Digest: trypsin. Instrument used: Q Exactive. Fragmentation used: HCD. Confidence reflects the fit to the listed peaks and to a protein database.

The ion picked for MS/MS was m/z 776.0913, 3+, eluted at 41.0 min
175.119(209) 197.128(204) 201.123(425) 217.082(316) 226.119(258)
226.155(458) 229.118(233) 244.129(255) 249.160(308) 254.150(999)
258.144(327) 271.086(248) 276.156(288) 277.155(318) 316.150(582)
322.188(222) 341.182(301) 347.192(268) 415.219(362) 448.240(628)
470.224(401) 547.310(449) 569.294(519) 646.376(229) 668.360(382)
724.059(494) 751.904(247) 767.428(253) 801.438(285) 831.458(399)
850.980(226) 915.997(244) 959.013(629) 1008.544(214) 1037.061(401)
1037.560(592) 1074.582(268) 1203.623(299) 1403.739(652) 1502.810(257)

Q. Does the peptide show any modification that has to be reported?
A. None.

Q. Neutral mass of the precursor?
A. 2325.252 Da, found by subtracting 1.00728 from the m/z and multiplying the difference by 3.

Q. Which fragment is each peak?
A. y2 +EK (276.16); y3 +A (347.19); y4 +T (448.24); y5 +V (547.31); y6 +V (646.38); y8 +NA (831.46); y10 +DK (1074.58); y11 +E (1203.62); y13 +SL (1403.74); y14 +V (1502.81); y14++ (751.90); y15++ +V (801.44); y16++ +V (850.98); y18++ +SE (959.01); y19++ +V (1008.54); y20++ +G (1037.06); y21+++ +P (724.06); b3 +GVP (254.15); y2-H2O (258.14); a3 (226.16); int VP (197.13); int SL (201.12); int SE (217.08); int EV (229.12); int DK (244.13); int VSE (316.15); int PGVS (341.18); int VSEV (415.22); int PGVSE (470.22); int PGVSEV (569.29); y20++ isotope (1037.56)

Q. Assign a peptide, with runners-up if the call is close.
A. GVPGVSEVVVSLEDKNAVVTAEK - almost certain